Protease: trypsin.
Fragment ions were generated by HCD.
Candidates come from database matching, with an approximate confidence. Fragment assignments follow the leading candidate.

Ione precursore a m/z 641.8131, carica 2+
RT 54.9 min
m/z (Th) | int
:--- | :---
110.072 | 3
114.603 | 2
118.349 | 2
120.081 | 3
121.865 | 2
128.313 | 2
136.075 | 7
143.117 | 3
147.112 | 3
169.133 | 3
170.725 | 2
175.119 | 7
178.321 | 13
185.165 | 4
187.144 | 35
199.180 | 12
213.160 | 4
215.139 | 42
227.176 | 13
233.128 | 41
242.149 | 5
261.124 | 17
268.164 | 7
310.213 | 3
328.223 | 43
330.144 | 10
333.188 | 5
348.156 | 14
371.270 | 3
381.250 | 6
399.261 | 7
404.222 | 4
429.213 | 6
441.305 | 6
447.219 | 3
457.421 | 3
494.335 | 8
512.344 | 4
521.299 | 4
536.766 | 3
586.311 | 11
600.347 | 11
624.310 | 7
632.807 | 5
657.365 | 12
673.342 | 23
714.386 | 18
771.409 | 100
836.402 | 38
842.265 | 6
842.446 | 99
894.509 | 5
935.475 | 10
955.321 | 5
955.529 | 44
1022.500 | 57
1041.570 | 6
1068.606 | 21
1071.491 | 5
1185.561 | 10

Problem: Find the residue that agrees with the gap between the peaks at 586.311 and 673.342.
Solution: A residue mass of 87.032, that of serine (S), matches the observed gap of 87.031.

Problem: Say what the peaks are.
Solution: 1022.500 [y8] | 233.128 [a2] | 836.402 [y6] | 673.342 [y5] | 261.124 [b2] | 348.156 [b3] | 586.311 [y4] | 1185.561 [y9] | 935.475 [y7] | 330.144 [b3-18] | 175.119 [y1] | 136.075 [Imm-Y] | 429.213 [b4-18] | 632.807 [precursor-18^2] | 447.219 [b4]

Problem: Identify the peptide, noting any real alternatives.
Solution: PYSVYSPWQR
Probability correct: 99%

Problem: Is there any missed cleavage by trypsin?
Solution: The peptide contains none.

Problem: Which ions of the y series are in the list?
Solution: y1, y4, y5, y6, y7, y8 and y9.

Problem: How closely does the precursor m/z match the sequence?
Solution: The mass error is -2.0 ppm, as the calculated m/z is 641.8144.